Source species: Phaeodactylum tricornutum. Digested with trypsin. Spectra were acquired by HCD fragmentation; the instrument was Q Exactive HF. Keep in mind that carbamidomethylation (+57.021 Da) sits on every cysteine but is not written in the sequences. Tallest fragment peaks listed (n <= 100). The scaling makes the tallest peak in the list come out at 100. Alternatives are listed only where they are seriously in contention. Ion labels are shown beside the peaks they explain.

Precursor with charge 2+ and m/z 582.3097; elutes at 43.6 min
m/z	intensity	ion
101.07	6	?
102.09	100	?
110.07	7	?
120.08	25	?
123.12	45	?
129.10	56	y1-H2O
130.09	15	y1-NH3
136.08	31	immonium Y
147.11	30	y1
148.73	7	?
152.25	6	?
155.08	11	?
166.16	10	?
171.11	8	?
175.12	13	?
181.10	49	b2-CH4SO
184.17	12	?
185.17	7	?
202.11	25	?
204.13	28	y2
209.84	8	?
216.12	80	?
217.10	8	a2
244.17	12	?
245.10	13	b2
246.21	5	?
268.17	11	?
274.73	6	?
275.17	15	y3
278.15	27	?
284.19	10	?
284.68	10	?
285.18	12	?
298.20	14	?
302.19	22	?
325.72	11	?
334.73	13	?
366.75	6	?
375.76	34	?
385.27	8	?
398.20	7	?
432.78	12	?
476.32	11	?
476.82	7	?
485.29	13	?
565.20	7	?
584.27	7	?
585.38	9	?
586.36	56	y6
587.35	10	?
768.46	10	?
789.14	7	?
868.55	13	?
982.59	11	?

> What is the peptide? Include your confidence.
{"M(+15.99)PGLYPTLAGK": "98%"}

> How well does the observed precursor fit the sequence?
With a calculated m/z of 582.3101, the error comes to -0.7 ppm.